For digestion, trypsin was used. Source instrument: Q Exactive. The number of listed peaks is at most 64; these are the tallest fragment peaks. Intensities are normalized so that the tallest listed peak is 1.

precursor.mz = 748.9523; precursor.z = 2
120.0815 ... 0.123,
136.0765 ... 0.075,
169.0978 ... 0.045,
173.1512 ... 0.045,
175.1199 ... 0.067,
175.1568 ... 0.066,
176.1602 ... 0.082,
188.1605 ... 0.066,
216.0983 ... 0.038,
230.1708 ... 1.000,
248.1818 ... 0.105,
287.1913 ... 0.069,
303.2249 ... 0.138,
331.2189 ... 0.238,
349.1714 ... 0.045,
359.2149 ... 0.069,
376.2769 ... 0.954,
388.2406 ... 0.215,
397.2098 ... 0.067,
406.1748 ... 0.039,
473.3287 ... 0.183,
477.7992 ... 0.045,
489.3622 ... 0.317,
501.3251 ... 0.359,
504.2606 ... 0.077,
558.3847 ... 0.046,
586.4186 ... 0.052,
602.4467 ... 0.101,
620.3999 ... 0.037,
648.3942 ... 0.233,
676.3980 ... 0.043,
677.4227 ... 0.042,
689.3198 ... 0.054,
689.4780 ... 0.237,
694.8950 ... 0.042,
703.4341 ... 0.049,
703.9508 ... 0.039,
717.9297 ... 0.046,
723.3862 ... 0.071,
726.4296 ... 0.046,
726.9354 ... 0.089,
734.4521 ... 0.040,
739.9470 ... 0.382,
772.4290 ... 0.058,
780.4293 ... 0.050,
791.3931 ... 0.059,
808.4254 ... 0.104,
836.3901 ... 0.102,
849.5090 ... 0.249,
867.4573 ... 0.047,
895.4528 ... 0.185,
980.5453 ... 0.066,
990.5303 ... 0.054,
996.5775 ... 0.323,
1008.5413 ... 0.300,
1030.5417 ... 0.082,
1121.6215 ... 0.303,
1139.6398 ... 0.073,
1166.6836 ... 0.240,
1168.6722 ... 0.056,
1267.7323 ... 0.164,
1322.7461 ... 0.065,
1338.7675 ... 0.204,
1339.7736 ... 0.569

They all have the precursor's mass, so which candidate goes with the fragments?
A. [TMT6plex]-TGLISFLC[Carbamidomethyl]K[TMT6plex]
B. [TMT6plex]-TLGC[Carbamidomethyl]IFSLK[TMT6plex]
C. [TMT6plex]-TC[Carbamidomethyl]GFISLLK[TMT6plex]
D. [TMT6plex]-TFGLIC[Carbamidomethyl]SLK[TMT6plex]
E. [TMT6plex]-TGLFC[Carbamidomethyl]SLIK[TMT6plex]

E fits best.

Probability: 99%
Peak assignments: intact tag = 230.17, y1+ = 376.28, precursor-H2O++ = 739.95, b3+ = 501.33, y6+ = 996.58, y2+ = 489.36, b8+ = 1121.62, b7+ = 1008.54, y5+ = 849.51, y8+ = 1166.68, b1+ = 331.22, y4+ = 689.48, b4+ = 648.39, b2+ = 388.24, b6+ = 895.45, a3+ = 473.33, a1+ = 303.22, immonium F = 120.08, b5+ = 808.43, y3+ = 602.45, a7+ = 980.55, b7-H2O+ = 990.53, a5+ = 780.43, a6+ = 867.46, a4+ = 620.40